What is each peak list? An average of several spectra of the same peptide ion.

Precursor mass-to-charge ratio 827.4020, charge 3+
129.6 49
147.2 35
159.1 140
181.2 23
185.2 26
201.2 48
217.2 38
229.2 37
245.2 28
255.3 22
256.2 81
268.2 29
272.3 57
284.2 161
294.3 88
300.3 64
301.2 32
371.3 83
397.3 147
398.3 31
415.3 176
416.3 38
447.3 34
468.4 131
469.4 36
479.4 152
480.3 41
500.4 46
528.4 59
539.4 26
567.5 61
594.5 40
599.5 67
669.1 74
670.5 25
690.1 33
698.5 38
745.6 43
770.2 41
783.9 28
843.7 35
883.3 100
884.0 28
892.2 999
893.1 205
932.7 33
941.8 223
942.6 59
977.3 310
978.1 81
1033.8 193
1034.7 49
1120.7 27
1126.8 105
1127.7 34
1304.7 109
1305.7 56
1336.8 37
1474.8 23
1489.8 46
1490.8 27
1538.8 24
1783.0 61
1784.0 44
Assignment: MPWLAVPFSDSEGREALDGQFK [very strong]
Modifications: none
Explained intensity: 65%
Bond coverage: 12 of 21
Residues the ladder does not order: M1-P2, P7-F8, S9-D10, S11-E12, G13-L17, G19-Q20
Fragment annotation:
147.2 → y1
294.3 → y2
479.4 → y4
594.5 → y5
1120.7 → y10
1336.8 → y12
669.1 → y12^2
1538.8 → y14
770.2 → y14^2
1783.0 → y16
892.2 → y16^2
941.8 → y17^2
977.3 → y18^2
1033.8 → y19^2
1126.8 → y20^2
229.2 → b2
415.3 → b3
528.4 → b4
599.5 → b5
698.5 → b6
883.3 → y16-18^2
932.7 → y17-18^2
397.3 → b3-18
201.2 → a2
500.4 → a4
670.5 → a6
159.1 → W immonium
398.3 → b3-18 isotope
416.3 → b3 isotope
480.3 → y4 isotope
1784.0 → y16 isotope

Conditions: Species: Zea mays. Fragmentation: HCD. Fragment tolerance: 0.5 m/z.